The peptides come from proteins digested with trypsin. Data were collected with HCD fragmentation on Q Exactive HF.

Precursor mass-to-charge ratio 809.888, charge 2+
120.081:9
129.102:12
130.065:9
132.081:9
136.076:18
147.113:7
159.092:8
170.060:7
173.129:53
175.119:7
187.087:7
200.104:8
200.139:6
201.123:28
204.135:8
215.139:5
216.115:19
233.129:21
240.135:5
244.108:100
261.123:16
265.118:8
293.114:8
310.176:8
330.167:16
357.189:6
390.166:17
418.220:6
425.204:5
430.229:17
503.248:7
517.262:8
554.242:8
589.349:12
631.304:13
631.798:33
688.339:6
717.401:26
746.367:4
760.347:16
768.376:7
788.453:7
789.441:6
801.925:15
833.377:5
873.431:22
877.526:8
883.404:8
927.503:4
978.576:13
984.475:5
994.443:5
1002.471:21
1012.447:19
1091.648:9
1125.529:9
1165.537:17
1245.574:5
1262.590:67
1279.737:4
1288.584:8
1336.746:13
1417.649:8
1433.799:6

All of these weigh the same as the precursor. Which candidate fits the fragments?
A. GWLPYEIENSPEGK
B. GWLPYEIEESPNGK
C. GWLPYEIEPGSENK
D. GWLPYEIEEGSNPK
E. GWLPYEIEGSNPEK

GWLPYEIENSPEGK, option A. Matched b and y ion counts: 14 for A, 12 for B, 11 for C, 11 for D and 11 for E.

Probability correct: 0.99
Annotated peaks:
129.102	y1-H2O
136.076	imm(Y)
147.113	y1
159.092	imm(W)
204.135	y2
216.115	a2
233.129	internal-PY-CO
244.108	b2
261.123	internal-PY
265.118	internal-YE-CO
293.114	internal-YE
357.189	b3
390.166	internal-PYE
430.229	y4
503.248	internal-LPYE
517.262	y5
631.304	y6
631.798	y11^2+
688.339	y12^2+
760.347	y7
873.431	y8
1002.471	y9
1165.537	y10
1245.574	y11-NH3
1262.590	y11